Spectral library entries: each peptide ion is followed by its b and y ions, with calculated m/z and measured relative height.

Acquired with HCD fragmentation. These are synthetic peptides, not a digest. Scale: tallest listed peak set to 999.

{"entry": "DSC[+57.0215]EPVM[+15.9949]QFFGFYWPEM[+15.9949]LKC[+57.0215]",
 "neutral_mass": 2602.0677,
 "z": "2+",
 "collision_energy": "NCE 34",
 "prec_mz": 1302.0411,
 "mzs": [179.048,203.066,307.143,363.097,420.228,492.139,567.263,589.192,688.261,696.305,793.358,835.296,963.355,979.438,1056.475,1110.423,1142.501,1257.491,1289.569,1346.591,1493.659],
 "intensities": [40,40,250,110,100,130,140,50,80,40,999,60,40,230,30,40,80,20,20,50,20],
 "label": ["y1+","b2+","y2+","b3+","y3+","b4+","y4+","b5+","b6+","y5+","y6+","b7+","b8+","y7+","y16++","b9+","y8+","b10+","y9+","y10+","y11+"]}

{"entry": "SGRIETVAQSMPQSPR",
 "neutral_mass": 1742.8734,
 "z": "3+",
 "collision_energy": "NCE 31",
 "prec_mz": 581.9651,
 "mzs": [175.119,272.172,292.661,359.204,372.206,407.725,471.754,487.262,515.270,543.289,584.315,644.336,715.356,743.405,802.388,814.442,930.446,942.500,1001.483,1029.532,1160.573],
 "intensities": [10,20,180,20,20,30,20,50,60,30,999,110,120,260,290,210,70,20,50,70,50],
 "label": ["y1+","y2+","y5++","y3+","b7++","b8++","b9++","y4+","b10++","b5+","y5+","b6+","y6+","b7+","y7+","b8+","y8+","b9+","y9+","b10+","b11+"]}

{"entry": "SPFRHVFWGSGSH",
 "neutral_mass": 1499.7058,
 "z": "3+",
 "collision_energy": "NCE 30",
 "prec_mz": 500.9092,
 "mzs": [156.077,185.092,243.109,300.130,313.164,315.635,362.698,387.162,436.232,444.184,488.262,529.272,557.783,625.320,629.809,630.263,658.818,724.389,777.331,871.457],
 "intensities": [689,80,160,90,480,80,639,220,340,999,130,140,160,959,150,969,230,410,420,370],
 "label": ["y1+","b2+","y2+","y3+","b5++","y6++","b6++","y4+","b7++","y5+","b4+","b8++","b9++","b5+","b11++","y6+","y11++","b6+","y7+","b7+"]}

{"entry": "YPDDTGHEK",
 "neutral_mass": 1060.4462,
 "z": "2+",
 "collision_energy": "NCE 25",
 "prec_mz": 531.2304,
 "mzs": [147.113,261.123,276.155,449.699,491.177,571.283,686.310,786.305,801.337,898.390,915.348],
 "intensities": [60,50,30,999,70,90,70,50,210,160,40],
 "label": ["y1+","b2+","y2+","y8++","b4+","y5+","y6+","b7+","y7+","y8+","b8+"]}

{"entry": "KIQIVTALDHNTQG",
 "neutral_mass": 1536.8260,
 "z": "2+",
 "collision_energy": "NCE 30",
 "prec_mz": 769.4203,
 "mzs": [204.098,242.186,305.146,370.245,419.188,483.329,556.247,560.330,582.397,617.351,667.875,671.274,683.445,731.904,754.482,784.358,855.396,867.566,956.443,982.593,1055.512,1119.652,1168.596,1233.695,1296.654,1409.738],
 "intensities": [266,378,200,511,89,488,577,466,555,955,800,378,200,400,89,222,422,222,999,466,822,222,444,67,244,89],
 "label": ["y2+","b2+","y3+","b3+","y4+","b4+","y5+","b10++","b5+","b11++","b12++","y6+","b6+","b13++","b7+","y7+","y8+","b8+","y9+","b9+","y10+","b10+","y11+","b11+","y12+","y13+"]}

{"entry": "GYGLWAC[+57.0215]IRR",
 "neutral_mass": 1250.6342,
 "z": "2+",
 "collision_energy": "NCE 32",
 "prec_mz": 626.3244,
 "mzs": [175.119,221.092,278.114,331.220,338.190,391.198,431.229,444.304,487.771,516.282,577.277,597.814,604.335,648.314,675.372,808.345,861.451,921.429,974.535,1031.557,1077.530],
 "intensities": [819,290,999,30,50,160,300,50,150,390,140,150,150,60,210,20,210,10,20,50,290],
 "label": ["y1+","b2+","b3+","y2+","y5++","b4+","y6++","y3+","y7++","y8++","b5+","y9++","y4+","b6+","y5+","b7+","y6+","b8+","y7+","y8+","b9+"]}

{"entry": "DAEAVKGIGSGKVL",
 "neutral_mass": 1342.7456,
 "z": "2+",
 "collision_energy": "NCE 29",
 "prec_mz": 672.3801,
 "mzs": [132.102,187.071,231.170,316.114,359.265,387.151,416.287,429.774,479.308,486.219,503.319,514.827,557.299,560.340,579.348,606.833,614.314,614.867,671.336,673.424,730.446,784.420,841.441,858.541,928.473,957.609,985.495,1028.646,1113.590,1157.689],
 "intensities": [20,350,210,430,50,679,40,30,20,250,30,90,70,120,80,999,20,90,70,20,160,150,30,170,40,60,70,50,140,20],
 "label": ["y1+","b2+","y2+","b3+","y3+","b4+","y4+","y9++","y10++","b5+","y5+","y11++","b12++","y6+","y12++","b13++","b6+","y13++","b7+","y7+","y8+","b8+","b9+","y9+","b10+","y10+","b11+","y11+","b12+","y12+"]}

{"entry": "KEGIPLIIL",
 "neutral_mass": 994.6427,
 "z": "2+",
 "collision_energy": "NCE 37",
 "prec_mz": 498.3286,
 "mzs": [132.102,245.186,258.145,263.155,315.166,428.250,525.303,638.387,751.471,864.555],
 "intensities": [210,350,120,40,30,390,140,999,599,30],
 "label": ["y1+","y2+","b2+","b5++","b3+","b4+","b5+","b6+","b7+","b8+"]}

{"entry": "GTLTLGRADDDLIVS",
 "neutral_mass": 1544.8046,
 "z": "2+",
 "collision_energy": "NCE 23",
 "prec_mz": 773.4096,
 "mzs": [205.118,318.202,373.208,486.292,558.270,614.812,671.354,699.415,720.888,770.452,885.479,1000.506,1060.527,1115.533,1173.611,1228.617,1341.701],
 "intensities": [589,70,30,20,170,999,839,30,250,20,20,20,30,120,10,619,529],
 "label": ["y2+","y3+","b4+","b5+","b11++","b12++","b13++","b7+","b14++","b8+","b9+","b10+","y10+","b11+","y11+","b12+","b13+"]}

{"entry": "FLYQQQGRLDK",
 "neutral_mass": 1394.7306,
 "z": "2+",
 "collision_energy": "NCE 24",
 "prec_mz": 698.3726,
 "mzs": [147.113,261.160,262.140,375.224,424.223,486.765,552.282,568.296,588.346,624.838,625.320,680.340,716.405,808.399,844.464,972.522,1021.521,1134.605,1135.585,1249.632],
 "intensities": [130,310,100,50,90,120,60,999,180,250,170,170,190,50,310,280,80,90,470,230],
 "label": ["y1+","b2+","y2+","y3+","b3+","y8++","b4+","y9++","y5+","y10++","b10++","b5+","y6+","b6+","y7+","y8+","b8+","b9+","y9+","b10+"]}

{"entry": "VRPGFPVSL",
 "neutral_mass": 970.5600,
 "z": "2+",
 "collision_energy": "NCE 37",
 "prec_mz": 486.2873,
 "mzs": [132.102,219.134,256.177,279.163,327.690,353.230,410.251,415.255,557.319,654.372,753.441,840.473],
 "intensities": [310,410,120,20,90,10,70,30,999,50,150,40],
 "label": ["y1+","y2+","b2+","b5++","b6++","b3+","b4+","y4+","b5+","b6+","b7+","b8+"]}